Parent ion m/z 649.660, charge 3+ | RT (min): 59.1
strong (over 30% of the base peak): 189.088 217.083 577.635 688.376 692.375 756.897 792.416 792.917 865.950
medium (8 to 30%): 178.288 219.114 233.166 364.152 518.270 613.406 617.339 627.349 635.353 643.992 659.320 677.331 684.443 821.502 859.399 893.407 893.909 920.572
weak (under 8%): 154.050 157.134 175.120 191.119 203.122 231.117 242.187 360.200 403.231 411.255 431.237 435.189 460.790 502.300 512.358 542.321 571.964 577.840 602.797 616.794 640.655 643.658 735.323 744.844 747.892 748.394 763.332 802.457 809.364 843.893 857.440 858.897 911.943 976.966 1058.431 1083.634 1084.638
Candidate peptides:
1. SEFAENDAYVHATPLIR[+14.0157] (0.50)
2. none of these (0.50)
Annotated peaks:
- y4, 512.36
- y5, 613.41
- y6, 684.44
- y7, 821.50
- y7 2+, 411.26
- y8, 920.57
- y8 2+, 460.79
- y9, 1083.63
- y9 2+, 542.32
- y10 2+, 577.84
- y11 2+, 635.35
- y12 2+, 692.38
- y13 2+, 756.90
- y14 2+, 792.42
- y15 2+, 865.95
- y15 3+, 577.64
- b2, 217.08
- b3, 364.15
- b4, 435.19
- y13-H2O 2+, 747.89
- y15-NH3 2+, 857.44
- a2, 189.09
- prec-H2O 3+, 643.66
- internal FA-CO, 191.12
- internal FA, 219.11
- prec-H2O 3+ iso1, 643.99
- y13-H2O 2+ iso1, 748.39
- y14 2+ iso1, 792.92
- y9 iso1, 1084.64

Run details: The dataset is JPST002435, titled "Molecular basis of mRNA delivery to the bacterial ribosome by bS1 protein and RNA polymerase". Source organism: Escherichia coli. Experimental condition: fraction: peptide SEC fraction 9. The protease here was trypsin. Setup: Orbitrap Fusion Lumos, HCD.